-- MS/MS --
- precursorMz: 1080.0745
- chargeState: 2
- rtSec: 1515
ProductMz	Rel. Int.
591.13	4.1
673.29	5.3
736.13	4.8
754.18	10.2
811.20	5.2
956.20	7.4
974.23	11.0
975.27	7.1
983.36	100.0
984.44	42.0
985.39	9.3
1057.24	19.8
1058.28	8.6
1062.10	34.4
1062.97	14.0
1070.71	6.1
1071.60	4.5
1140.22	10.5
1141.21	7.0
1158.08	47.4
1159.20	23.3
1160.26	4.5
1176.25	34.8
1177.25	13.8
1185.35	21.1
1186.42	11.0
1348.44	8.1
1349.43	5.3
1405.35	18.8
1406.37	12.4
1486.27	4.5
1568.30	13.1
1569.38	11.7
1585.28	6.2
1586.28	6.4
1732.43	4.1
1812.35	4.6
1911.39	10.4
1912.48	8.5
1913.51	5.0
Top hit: GVSALYYGYTTPGGVVNLVTK, 90%
Bond coverage: 6 of 20 | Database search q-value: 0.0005 | Measured neutral mass: 2158.134 Da | Residues the ladder does not order: G1-Y6, P12-V15, V16-K21
Fragment matches: 983.36 = y10; 984.44 = y10 isotope; 1176.25 = b11; 1185.35 = y12; 1057.24 = b10-H2O; 1405.35 = y14; 1177.25 = b11 isotope; 1406.37 = y14 isotope; 1186.42 = y12 isotope; 974.23 = b9; 754.18 = b7; 1058.28 = b10-H2O isotope; 1348.44 = y13; 956.20 = b9-H2O; 975.27 = b9 isotope; 1070.71 = precursor-H2O^2+; 673.29 = y6; 1349.43 = y13 isotope; 811.20 = b8; 736.13 = b7-H2O; 1486.27 = b15; 591.13 = b6

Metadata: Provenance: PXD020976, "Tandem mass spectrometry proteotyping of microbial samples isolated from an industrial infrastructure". Peptides were generated by digestion with trypsin. Source instrument: LTQ Orbitrap. MS2 resolution: low (0.5 m/z tolerance).